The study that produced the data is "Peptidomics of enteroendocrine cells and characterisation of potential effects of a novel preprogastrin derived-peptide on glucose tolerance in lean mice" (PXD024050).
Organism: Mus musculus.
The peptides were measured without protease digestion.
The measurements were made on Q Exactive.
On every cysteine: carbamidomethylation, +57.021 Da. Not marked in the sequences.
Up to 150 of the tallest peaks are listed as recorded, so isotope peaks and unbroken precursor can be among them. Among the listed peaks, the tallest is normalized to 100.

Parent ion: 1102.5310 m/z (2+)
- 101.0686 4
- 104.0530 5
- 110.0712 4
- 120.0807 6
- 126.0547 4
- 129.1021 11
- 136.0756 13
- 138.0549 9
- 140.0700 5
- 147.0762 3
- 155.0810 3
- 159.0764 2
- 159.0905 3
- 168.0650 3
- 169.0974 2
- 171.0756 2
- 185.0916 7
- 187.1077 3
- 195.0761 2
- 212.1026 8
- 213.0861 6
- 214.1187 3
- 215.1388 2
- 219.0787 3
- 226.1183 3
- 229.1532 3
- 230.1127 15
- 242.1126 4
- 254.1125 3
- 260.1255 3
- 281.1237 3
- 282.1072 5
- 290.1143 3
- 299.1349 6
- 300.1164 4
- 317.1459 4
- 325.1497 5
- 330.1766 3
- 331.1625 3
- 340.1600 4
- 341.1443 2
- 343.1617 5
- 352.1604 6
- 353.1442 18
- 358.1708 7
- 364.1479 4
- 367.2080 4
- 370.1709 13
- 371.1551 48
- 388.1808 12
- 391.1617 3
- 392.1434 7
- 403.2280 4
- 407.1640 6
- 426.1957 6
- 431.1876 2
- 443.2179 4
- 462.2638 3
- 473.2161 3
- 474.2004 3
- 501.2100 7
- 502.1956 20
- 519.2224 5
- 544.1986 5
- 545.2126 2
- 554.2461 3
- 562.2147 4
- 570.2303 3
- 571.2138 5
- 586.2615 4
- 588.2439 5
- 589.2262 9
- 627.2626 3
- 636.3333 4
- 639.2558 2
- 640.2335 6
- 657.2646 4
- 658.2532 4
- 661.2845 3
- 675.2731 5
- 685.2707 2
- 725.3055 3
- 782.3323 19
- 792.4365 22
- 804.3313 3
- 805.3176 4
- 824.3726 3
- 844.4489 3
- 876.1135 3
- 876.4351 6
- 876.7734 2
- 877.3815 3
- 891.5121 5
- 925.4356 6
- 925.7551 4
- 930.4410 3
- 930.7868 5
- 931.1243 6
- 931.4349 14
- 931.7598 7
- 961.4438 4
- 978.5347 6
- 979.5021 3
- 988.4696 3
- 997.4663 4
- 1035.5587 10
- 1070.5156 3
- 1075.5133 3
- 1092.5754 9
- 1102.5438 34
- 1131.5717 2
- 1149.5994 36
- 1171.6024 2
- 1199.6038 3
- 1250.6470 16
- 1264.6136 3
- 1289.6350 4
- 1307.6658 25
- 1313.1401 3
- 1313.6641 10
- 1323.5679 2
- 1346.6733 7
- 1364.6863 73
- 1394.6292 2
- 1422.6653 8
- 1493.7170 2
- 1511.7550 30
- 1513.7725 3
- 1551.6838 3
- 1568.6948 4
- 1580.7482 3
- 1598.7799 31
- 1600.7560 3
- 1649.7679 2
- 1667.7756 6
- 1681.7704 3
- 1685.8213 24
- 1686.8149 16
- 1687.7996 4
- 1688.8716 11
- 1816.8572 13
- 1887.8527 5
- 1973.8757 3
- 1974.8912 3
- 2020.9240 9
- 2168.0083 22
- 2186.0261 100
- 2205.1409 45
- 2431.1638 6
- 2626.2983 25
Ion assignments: 104.05 imm M, 120.08 imm F, 159.08 internal SA, 169.10 internal SV-H2O, 187.11 internal SV, 212.10 b2-H2O, 213.09 b2-NH3, 214.12 internal GGV, 219.08 internal MS, 230.11 b2, 242.11 internal TSA-H2O, 260.13 internal TSA, 290.11 internal SAM, 299.13 b3-H2O, 300.12 b3-NH3, 317.15 b3, 370.17 b4-H2O, 371.16 b4-NH3, 388.18 b4, 391.16 internal TSAM, 501.21 b5-H2O, 502.20 b5-NH3, 519.22 b5, 588.24 b6-H2O, 589.23 b6-NH3, 636.33 y7, 675.27 b7-H2O, 792.44 y8, 961.44 b22-H2O^2, 978.53 y10, 1035.56 y11, 1092.58 y12, 1149.60 y13, 1250.65 y14, 1307.67 y15, 1346.67 y16-H2O, 1364.69 y16, 1511.76 y17, 1551.68 b17-NH3, 1568.69 b17, 1598.78 y18, 1685.82 y19, 1686.81 y19 isotope, 1816.86 y20
Possible peptides:
1. QTSAMSSFGGTGGGSVRIGSGGVF, fairly high
Formula: C92H146N28O33S
Calculated mass: 2203.0328 Da
Precursor error: +6.7 ppm
Bond coverage: 15 of 23
Protein match: Keratin, type I cytoskeletal 19 (Krt19, P19001)
Measured neutral mass: 2203.047 Da
Order not shown by the fragments: Q1-T2, S15-V16, I18-F24